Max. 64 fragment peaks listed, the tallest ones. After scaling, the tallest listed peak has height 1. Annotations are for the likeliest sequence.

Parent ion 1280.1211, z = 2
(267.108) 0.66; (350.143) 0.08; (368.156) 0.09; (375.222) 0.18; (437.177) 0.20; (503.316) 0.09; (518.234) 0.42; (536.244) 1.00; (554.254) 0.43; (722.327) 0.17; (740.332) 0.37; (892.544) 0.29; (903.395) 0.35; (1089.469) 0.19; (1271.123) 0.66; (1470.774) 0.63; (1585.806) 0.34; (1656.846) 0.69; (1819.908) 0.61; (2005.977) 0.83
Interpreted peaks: y3 +DLK = 375.222; y4 +K = 503.316; y7 +YLL = 892.544; y13 = 1470.774; y14 +D = 1585.806; y15 +A = 1656.846; y16 +Y = 1819.908; y17 +W = 2005.977; b2 +EH = 267.108; b3 +T = 368.156; b5 +SV = 554.254; b6 +W = 740.332; b7 +Y = 903.395; b9 +AD = 1089.469; b3-18 = 350.143; b4-18 = 437.177; b5-18 = 536.244; b6-18 = 722.327; precursor-18(2+) = 1271.123
Call: EHTSVWYADGATYADYLLKDLK, strong
Mods: none
Chemical formula: C118H171N27O37
Monoisotopic mass: 2558.2329 Da
Bond coverage: 10 of 21
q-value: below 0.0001
Observed mass: 2558.228 Da
Stretches of unproven order: E1-H2, S4-V5, G10-D15, Y16-L18, D20-K22

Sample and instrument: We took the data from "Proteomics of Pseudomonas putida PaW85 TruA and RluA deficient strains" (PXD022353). This sample is of Pseudomonas putida KT2440 origin. Experimental condition: strain: PaW85 (KT2440 isogenic); material: whole cells; genotype: rluA deletion; medium: M9 glucose + casamino acids; time: mid-log phase. Digested with trypsin. These spectra were measured on LTQ Orbitrap XL.